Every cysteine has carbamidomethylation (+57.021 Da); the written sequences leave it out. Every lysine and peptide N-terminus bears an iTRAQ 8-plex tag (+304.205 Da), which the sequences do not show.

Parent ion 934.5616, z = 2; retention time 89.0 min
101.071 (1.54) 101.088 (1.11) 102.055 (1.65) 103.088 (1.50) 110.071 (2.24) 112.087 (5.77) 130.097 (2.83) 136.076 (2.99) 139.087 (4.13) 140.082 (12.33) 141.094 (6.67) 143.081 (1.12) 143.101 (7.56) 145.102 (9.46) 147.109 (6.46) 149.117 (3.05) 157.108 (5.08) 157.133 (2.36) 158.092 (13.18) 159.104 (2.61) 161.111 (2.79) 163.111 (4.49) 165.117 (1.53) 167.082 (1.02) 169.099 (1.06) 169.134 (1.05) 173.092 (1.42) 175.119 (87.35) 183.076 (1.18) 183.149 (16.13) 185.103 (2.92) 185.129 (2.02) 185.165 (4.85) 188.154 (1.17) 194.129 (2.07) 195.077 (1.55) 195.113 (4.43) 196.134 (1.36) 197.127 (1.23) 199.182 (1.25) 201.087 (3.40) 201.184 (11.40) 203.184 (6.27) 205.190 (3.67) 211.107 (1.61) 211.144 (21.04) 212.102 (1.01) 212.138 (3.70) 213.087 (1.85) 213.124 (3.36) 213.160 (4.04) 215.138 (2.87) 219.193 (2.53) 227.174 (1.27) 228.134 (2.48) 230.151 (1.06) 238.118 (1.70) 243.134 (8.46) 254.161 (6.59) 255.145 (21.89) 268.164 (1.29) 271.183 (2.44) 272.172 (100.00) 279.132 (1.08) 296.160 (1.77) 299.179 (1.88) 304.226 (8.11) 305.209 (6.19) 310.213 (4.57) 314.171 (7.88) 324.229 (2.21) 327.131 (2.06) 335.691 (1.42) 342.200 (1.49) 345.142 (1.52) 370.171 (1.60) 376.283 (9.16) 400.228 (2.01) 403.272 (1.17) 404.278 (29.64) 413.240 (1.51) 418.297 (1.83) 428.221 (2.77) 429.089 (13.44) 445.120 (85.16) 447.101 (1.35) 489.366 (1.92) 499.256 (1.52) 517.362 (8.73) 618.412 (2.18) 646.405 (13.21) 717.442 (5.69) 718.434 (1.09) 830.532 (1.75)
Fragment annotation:
175.119: y1+ +R
272.172: y2+ +P
404.278: b1+ +V
517.362: b2+ +L
646.405: b3+ +E
717.442: b4+ +A
830.532: b5+ +I
157.108: y1-H2O+
158.092: y1-NH3+
254.161: y2-H2O+
255.145: y2-NH3+
370.171: y3-NH3+
376.283: a1+
489.366: a2+
618.412: a3+
157.133: internal AI-CO
173.092: internal EA-CO
183.076: internal EA-H2O
183.149: internal LP-CO
185.129: internal AI
185.165: internal LV-CO
199.182: internal IL-CO
201.087: internal EA
211.144: internal LP
213.087: internal DP
213.160: internal LV
215.138: internal LE-CO
227.174: internal IL
228.134: internal VQ
243.134: internal LE
296.160: internal LEA-H2O
310.213: internal PLV
314.171: internal LEA
324.229: internal ILP
327.131: internal QTD-H2O
345.142: internal QTD
101.071: imm. Q
102.055: imm. E
112.087: imm. R-NH3
305.209: whole tag
718.434: b4+ iso1
Top candidate: VLEAILPLVQTDPR (almost certain)
PTMs: only the fixed ones
Share of listed intensity explained: 62%
Bond coverage: 7 of 13
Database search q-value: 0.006

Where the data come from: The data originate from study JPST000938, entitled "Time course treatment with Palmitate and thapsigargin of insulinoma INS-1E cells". The analysed material came from Rattus rattus. Recorded for this sample: material: INS-1E insulinoma cells; strain: INS-1E. The proteins underwent trypsin digestion. Peptides were fragmented with HCD and the spectra were recorded on LTQ Orbitrap Velos.